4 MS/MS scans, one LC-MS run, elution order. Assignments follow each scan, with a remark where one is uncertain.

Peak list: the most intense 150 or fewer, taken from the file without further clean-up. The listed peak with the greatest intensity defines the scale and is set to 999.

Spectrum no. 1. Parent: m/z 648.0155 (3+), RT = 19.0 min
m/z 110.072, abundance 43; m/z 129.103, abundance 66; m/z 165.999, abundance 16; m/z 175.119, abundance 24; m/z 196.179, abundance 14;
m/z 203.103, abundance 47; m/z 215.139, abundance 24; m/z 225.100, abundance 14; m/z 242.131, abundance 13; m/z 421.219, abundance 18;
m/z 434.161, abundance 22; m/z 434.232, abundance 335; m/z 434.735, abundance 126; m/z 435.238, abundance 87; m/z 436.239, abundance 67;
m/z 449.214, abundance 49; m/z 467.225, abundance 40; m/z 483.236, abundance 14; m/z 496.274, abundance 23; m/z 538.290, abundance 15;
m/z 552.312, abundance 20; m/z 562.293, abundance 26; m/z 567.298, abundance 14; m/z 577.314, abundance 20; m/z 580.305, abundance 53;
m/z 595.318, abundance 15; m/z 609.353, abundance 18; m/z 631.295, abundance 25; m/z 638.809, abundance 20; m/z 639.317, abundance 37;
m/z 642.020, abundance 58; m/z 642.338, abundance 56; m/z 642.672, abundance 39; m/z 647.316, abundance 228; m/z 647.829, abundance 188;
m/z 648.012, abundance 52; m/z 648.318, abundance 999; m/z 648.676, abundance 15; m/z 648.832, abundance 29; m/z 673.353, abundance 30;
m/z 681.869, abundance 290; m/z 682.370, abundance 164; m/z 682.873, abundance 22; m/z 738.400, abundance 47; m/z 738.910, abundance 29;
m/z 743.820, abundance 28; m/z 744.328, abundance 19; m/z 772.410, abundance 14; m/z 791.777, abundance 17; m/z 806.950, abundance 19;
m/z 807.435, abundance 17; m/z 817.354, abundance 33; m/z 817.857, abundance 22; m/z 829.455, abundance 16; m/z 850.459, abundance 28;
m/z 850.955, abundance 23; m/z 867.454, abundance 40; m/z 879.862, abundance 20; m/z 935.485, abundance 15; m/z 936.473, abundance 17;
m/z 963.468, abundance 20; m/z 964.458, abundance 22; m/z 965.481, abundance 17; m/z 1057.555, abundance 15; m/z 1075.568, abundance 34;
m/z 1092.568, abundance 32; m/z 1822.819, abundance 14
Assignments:
mz,ion
434.232,y8(2+)
681.869,y13(2+)
682.370,y13(2+) iso1
434.735,y8(2+) iso1
435.238,internal SHLP
642.020,parent-18(3+)
642.338,parent-17(3+)
580.305,b5
648.012,parent(3+)
449.214,b4-18
738.400,y14(2+)
110.072,imm(H)
867.454,y8
467.225,b4
642.672,parent-17(3+) iso1
1075.568,b10
673.353,y13-17(2+)
850.459,y16(2+)
562.293,b5-18
175.119,y1
215.139,a2
496.274,internal PVIAD
850.955,y16(2+) iso1
682.873,y13(2+) iso2
964.458,y9-18
552.312,a5
806.950,y15(2+)
1057.555,b10-18
538.290,b10(2+)
225.100,internal SH
483.236,y9-17(2+)
Best hit: ELSHLPVIADPSHGTGRR, 90%
Calculated mass: 1941.0181 Da; Mass error: +3.4 ppm

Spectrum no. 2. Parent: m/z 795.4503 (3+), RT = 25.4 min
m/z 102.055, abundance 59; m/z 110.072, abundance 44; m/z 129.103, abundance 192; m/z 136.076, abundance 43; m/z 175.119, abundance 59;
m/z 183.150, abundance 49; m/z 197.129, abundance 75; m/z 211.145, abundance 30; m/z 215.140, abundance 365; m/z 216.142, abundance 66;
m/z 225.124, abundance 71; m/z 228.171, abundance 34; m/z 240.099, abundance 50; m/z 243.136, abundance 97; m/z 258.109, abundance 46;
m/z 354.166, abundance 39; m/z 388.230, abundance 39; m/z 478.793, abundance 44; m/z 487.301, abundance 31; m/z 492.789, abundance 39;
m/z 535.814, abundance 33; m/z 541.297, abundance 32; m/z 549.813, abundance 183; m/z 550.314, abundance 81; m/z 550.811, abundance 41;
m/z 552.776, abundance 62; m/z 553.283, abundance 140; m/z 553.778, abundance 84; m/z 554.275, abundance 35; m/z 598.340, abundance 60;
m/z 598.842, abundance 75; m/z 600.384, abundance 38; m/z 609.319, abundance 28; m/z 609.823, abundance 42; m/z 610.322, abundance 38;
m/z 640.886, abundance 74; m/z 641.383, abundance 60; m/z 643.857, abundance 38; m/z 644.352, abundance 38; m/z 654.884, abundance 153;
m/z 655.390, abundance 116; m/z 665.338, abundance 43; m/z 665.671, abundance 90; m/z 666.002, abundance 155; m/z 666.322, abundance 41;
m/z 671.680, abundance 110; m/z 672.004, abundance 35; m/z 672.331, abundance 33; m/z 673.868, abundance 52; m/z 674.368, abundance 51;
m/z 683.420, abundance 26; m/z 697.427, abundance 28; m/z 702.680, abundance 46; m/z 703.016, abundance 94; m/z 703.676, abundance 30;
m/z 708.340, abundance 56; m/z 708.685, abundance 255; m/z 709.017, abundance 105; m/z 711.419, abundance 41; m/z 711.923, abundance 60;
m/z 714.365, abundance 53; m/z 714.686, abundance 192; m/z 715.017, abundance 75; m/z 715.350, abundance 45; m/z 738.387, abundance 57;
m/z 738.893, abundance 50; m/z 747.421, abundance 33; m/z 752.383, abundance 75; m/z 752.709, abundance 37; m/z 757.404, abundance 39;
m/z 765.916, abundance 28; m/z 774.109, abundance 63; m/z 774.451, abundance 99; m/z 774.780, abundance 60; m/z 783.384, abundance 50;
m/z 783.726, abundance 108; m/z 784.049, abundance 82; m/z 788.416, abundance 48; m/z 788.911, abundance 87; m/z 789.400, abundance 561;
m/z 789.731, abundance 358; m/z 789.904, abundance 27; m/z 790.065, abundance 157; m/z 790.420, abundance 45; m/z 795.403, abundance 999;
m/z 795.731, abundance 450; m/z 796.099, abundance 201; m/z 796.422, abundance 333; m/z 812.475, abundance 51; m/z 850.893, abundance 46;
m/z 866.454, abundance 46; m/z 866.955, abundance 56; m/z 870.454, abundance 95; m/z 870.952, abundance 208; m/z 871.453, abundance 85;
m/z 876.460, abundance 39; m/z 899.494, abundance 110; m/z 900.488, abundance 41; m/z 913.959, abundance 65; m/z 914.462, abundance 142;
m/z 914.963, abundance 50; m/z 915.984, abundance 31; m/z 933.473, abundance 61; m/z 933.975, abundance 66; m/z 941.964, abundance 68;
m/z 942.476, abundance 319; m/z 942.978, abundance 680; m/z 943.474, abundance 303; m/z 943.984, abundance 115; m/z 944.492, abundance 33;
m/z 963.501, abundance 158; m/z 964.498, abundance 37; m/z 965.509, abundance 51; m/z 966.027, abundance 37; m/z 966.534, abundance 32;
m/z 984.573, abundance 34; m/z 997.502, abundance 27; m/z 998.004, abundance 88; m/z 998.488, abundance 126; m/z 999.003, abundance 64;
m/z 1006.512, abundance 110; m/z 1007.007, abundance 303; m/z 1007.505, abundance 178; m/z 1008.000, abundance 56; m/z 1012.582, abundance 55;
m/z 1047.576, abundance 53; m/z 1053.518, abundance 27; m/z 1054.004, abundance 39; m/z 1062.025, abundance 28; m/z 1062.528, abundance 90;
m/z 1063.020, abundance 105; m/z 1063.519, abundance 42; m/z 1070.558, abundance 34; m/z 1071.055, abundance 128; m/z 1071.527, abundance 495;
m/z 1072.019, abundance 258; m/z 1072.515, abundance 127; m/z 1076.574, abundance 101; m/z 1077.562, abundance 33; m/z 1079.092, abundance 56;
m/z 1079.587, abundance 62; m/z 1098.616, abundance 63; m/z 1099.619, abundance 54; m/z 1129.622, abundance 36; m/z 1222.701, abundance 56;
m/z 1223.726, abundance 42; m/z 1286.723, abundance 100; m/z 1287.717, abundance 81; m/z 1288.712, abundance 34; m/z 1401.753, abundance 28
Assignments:
mz,ion
789.400,y15-17(2+)
549.813,b10(2+)
963.501,y9
654.884,b12(2+)
655.390,b12(2+) iso1
899.494,y9-64
1076.574,y10
1286.723,y12
788.911,y15-18(2+)
550.314,b10(2+) iso1
1287.717,y12 iso1
598.842,b11(2+) iso1
1098.616,b10
1079.587,y20(2+) iso1
598.340,b11(2+)
711.923,b13(2+) iso1
102.055,imm(E)
175.119,y1
866.955,y16(2+) iso1
1079.092,y20(2+)
1012.582,y10-64
1099.619,b10 iso1
965.509,y18(2+)
866.454,y16(2+)
110.072,imm(H)
550.811,b10(2+) iso2
711.419,b13(2+)
388.230,y4
492.789,b9(2+)
876.460,y8
643.857,y12(2+)
600.384,y6
964.498,y9 iso1
984.573,b9
1288.712,y12 iso2
228.171,b2
1070.558,y20-17(2+)
747.421,y7
541.297,b10-17(2+)
915.984,y17(2+)
487.301,y5
211.145,b2-17
789.904,y15-17(2+) iso1
683.420,y7-64
Best hit: KVNIVVHGHNPLLSEM[Oxidation]IVAAAR, 99%
Calculated mass: 2383.3158 Da; Mass error: +5.6 ppm

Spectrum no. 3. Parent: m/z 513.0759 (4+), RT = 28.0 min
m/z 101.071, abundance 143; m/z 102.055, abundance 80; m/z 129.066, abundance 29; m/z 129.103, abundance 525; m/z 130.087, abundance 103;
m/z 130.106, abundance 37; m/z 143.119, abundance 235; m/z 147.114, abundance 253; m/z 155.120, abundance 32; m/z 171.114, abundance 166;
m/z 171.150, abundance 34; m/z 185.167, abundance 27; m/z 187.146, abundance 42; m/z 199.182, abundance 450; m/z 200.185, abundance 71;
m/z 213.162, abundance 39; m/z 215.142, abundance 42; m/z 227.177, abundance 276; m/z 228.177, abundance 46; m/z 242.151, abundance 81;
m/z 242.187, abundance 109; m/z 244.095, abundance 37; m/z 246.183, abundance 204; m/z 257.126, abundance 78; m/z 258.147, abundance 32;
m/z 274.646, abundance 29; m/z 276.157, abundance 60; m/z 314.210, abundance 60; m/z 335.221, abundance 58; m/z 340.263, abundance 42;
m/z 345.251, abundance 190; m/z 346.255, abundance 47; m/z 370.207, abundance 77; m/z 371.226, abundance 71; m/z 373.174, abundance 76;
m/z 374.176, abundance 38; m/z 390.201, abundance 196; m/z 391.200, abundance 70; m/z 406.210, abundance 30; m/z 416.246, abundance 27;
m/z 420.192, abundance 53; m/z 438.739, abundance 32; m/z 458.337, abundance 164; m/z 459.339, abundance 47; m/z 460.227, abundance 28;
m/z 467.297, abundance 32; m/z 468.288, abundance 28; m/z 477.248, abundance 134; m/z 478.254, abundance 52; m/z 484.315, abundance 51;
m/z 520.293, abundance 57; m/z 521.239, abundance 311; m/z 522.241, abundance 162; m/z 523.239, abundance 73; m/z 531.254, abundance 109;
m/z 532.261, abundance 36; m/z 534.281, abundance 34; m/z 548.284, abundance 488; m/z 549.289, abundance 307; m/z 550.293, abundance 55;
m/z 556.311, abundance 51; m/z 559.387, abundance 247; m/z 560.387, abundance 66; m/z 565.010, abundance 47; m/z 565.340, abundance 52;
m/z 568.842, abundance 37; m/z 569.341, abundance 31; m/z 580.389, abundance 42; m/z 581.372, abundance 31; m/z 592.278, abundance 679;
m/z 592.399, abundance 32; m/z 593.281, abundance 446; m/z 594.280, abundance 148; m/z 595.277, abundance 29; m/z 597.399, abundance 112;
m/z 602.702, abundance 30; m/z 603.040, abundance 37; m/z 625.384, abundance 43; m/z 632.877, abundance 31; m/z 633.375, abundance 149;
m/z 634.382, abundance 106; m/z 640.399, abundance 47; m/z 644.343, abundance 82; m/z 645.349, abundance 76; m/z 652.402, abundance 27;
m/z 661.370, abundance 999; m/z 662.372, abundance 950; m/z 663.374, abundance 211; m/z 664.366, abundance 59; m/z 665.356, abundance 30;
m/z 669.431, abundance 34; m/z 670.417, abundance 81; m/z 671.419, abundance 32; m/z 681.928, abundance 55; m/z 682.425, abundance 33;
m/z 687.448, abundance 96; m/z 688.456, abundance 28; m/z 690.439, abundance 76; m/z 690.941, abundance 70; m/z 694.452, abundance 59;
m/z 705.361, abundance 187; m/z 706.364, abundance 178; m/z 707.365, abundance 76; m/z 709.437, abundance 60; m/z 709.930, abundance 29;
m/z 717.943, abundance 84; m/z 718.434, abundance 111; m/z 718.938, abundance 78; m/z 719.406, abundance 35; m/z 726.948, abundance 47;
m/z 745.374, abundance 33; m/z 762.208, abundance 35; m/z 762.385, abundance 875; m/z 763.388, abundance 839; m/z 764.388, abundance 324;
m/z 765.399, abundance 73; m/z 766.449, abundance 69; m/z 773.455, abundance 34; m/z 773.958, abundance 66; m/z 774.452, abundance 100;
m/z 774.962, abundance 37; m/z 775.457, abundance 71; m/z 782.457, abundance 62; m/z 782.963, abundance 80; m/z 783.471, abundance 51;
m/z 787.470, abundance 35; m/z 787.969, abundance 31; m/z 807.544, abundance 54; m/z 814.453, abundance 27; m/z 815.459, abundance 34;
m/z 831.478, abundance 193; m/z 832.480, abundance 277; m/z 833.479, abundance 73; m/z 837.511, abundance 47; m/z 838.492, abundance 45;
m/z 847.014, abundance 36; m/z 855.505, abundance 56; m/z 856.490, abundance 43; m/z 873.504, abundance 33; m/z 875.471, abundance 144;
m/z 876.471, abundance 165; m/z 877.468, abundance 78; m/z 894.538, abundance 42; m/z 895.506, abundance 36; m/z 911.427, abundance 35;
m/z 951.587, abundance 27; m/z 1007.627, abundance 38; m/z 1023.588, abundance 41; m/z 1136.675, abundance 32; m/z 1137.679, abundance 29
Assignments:
mz,ion
129.103,y1-18
199.182,a2
227.177,b2
147.114,y1
559.387,y5
246.183,y2
345.251,y3
458.337,y4
101.071,imm(Q)
597.399,b5
718.434,y13-17(2+)
130.087,y1-17
687.448,y6
717.943,y13-18(2+)
670.417,y6-17
782.963,y14-17(2+)
102.055,imm(E)
718.938,y13-17(2+) iso1
200.185,a2 iso1
560.387,y5 iso1
782.457,y14-18(2+)
314.210,internal TLV
694.452,b6
335.221,y6-18(2+)
855.505,y15(2+)
681.928,b12(2+)
807.544,b7
484.315,internal LLKE
783.471,y14-17(2+) iso1
459.339,y4 iso1
726.948,y13(2+)
346.255,y3 iso1
228.177,b2 iso1
856.490,y8-17
340.263,b3
580.389,b10-17(2+)
130.106,y1-18 iso1
847.014,y15-17(2+)
787.470,b14-18(2+)
669.431,y6-18
873.504,y8
682.425,b12(2+) iso1
671.419,y6-17 iso1
467.297,internal PIKQ
787.969,b14-18(2+) iso1
688.456,y6 iso1
Best hit: ILLKEPIKQLGEQTLVVK, 99%
Calculated mass: 2048.2609 Da; Mass error: +6.6 ppm
Probably mixed in: KYNAAIIGLAMNEK/3 at m/z 512.62, with y2 276.157, y3 390.201, b3 406.210, b4 477.248, y4 521.239, b5 548.284, y5 592.278, b6 661.370, y6 705.361, y7 762.385, b7 774.452, b8 831.478, y8 875.471

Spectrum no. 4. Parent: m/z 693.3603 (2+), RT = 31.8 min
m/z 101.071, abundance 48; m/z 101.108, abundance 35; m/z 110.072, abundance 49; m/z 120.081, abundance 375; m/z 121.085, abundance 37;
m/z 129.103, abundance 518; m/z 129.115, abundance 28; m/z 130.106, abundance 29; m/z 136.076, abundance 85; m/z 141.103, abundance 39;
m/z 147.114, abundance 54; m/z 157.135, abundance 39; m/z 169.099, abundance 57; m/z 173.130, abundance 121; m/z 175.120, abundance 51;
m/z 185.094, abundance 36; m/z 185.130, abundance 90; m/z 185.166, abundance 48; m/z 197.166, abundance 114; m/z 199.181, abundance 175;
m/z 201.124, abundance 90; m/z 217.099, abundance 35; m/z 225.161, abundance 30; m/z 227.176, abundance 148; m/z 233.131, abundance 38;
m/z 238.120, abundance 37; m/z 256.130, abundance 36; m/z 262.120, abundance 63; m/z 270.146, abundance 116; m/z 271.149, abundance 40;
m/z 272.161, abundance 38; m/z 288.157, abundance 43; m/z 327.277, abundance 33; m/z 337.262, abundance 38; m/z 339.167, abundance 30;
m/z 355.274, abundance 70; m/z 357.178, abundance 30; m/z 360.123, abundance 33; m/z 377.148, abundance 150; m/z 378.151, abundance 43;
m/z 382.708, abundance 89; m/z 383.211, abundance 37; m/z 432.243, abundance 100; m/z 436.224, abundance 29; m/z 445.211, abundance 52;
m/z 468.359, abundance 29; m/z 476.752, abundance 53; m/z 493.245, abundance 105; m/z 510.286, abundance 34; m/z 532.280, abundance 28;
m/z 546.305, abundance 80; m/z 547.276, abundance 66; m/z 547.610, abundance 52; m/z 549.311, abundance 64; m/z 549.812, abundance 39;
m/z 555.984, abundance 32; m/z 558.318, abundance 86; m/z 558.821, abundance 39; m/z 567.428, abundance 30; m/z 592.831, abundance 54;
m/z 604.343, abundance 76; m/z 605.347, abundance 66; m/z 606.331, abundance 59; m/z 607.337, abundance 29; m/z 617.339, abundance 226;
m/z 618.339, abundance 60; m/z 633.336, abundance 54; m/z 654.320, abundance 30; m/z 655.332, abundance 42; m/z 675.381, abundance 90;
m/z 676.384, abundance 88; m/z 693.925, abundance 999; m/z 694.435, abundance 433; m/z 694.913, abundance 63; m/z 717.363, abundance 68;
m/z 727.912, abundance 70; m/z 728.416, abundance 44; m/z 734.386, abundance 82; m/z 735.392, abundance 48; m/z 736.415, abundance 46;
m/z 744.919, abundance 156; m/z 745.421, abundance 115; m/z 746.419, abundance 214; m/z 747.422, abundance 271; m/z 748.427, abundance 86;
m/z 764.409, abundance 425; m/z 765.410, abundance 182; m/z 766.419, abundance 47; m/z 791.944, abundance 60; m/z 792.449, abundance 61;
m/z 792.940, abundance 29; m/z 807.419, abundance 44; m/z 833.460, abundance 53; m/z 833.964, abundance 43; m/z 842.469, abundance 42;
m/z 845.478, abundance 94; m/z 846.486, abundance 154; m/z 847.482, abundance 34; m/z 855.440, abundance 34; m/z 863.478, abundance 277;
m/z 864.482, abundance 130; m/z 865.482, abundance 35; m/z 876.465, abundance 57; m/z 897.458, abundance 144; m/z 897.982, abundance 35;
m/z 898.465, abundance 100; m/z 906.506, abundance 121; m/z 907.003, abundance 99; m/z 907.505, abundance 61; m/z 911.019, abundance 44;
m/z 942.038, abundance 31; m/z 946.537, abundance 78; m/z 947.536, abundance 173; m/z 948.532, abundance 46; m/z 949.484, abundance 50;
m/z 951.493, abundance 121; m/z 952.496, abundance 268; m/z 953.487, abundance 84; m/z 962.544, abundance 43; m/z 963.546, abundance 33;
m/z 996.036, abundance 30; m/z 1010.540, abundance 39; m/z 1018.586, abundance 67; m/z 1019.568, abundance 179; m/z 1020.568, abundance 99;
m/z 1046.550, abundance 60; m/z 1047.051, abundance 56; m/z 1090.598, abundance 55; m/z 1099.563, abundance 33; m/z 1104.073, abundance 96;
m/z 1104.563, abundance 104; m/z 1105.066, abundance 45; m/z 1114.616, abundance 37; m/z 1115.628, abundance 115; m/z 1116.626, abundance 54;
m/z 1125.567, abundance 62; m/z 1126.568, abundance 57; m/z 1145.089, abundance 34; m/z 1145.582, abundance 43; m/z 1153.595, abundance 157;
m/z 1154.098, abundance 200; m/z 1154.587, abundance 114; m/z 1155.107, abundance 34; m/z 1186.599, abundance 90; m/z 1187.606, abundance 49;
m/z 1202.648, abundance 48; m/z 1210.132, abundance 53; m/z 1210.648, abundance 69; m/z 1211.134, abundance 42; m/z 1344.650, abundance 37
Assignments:
mz,ion
120.081,imm(F)
173.130,a2
951.493,y9
270.146,b3-18
201.124,b2
136.076,imm(Y)
175.120,y1
288.157,b3
271.149,b3-18 iso1
121.085,imm(F) iso1
654.320,y6
129.115,imm(R)
532.280,b5
Best hit: SISFPSISTGAYR, 50%
Probably mixed in: KIIIVDTTLRDGEQTAGVVFANREK/4 at m/z 694.14, with y1 147.114, b3 355.274, b4 468.359, y4 546.305, b5 567.428, y5 617.339, y6 764.409, y7 863.478, y8 962.544, y9 1019.568, y10 1090.598

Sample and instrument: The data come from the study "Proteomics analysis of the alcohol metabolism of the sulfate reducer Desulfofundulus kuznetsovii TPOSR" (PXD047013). The biological material was derived from Desulfofundulus sp. TPOSR. Experimental condition: strain: TPOSR (DSM 110707); genome: GCF_011393055.1; material: cells; treatment: lactate (20 mM) as electron donor; time: mid-exponential phase. Protease for the digest: trypsin. How were the spectra acquired? On Orbitrap Exploris 480, using HCD.